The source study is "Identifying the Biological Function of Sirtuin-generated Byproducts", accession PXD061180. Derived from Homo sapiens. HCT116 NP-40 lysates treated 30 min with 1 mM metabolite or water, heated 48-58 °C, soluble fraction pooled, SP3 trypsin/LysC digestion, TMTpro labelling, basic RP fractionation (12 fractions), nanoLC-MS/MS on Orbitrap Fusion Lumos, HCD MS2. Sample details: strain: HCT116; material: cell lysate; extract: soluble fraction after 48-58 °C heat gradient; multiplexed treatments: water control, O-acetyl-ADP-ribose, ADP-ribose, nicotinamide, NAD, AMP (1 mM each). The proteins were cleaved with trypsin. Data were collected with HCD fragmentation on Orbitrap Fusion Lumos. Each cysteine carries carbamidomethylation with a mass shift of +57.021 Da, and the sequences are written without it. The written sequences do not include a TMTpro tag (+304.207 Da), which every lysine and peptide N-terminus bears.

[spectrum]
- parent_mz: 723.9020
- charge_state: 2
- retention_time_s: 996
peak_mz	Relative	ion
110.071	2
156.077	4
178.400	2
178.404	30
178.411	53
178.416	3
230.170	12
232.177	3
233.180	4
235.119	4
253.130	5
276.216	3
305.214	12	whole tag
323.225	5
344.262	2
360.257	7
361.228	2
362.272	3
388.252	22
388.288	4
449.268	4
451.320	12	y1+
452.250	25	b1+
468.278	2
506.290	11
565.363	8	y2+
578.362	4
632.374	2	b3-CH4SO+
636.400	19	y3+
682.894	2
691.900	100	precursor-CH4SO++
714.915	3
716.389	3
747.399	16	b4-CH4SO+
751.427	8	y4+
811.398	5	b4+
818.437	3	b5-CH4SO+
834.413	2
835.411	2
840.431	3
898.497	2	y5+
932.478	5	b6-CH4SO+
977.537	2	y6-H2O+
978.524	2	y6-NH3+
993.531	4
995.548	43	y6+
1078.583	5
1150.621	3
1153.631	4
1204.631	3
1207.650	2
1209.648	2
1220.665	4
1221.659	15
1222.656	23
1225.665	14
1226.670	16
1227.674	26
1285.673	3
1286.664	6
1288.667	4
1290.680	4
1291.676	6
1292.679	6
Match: M(+15.99)PFDANK, probability 0.99
PTMs: oxidation on M1
Chemical formula: C52[13C]14H105N11[15N]4O18S
Calculated mass: 1445.7834 Da
Mass error: +4.2 ppm
Backbone bonds with an ion: 6 of 6
Source protein: Beta-catenin-like protein 1 (CTNNBL1, Q8WYA6)
Position in protein: 253-259
Organism: Homo sapiens
Residues the ladder does not order: none